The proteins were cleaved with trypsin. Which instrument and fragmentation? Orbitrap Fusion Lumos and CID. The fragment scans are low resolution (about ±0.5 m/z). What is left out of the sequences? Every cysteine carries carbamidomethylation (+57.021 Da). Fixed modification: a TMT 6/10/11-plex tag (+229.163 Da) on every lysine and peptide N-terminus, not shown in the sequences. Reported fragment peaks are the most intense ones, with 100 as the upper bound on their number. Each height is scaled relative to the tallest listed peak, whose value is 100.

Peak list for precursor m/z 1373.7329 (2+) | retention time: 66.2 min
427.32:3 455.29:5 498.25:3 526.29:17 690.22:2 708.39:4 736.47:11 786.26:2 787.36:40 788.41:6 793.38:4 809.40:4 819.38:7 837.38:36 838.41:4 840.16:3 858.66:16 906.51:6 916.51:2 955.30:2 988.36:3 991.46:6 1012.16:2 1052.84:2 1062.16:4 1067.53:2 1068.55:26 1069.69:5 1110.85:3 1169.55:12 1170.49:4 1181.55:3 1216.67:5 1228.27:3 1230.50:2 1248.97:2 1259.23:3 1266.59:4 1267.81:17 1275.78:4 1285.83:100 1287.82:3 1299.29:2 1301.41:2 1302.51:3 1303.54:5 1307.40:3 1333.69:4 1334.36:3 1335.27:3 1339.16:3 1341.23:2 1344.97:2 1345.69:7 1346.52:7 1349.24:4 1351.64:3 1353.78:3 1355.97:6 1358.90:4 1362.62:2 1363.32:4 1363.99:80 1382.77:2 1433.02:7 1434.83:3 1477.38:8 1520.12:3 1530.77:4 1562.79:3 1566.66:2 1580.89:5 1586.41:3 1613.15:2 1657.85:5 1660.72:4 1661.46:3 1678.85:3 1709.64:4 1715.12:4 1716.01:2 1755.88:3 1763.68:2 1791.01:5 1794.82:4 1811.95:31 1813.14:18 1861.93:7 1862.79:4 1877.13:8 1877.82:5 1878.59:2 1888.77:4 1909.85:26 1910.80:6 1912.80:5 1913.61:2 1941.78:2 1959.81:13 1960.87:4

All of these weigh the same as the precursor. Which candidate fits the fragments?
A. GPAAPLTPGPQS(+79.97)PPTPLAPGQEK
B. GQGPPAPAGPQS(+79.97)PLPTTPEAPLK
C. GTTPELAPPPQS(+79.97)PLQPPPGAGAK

A, GPAAPLTPGPQS(+79.97)PPTPLAPGQEK. b and y ions with a match: 25 for A, 5 for B and 1 for C.

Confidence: very high, 98%
Fragment matches:
  455.29 b3
  498.25 a4
  526.29 b4
  690.22 y4
  708.39 a6
  736.47 b6
  787.36 y5
  788.41 y5 M+1
  809.40 a7
  819.38 b7-H2O
  837.38 b7
  838.41 b7 M+1
  916.51 b8-H2O
  991.46 b9
  1068.55 y8
  1069.69 y8 M+1
  1169.55 y9
  1170.49 y9 M+1
  1216.67 b11
  1266.59 y10
  1285.83 b12-H3PO4
  1345.69 y11-H2O
  1346.52 y11-H2O M+1
  1382.77 b13-H3PO4
  1530.77 y12
  1580.89 b15-H3PO4
  1657.85 y14-H3PO4
  1660.72 b15-H2O
  1678.85 b15
  1755.88 y14
  1791.01 b17-H3PO4
  1794.82 y15-H2O
  1811.95 y16-H3PO4
  1813.14 y16-H3PO4 M+1
  1861.93 b18-H3PO4
  1862.79 b18-H3PO4 M+1
  1909.85 y16
  1910.80 y16 M+1
  1959.81 b18
  1960.87 b18 M+1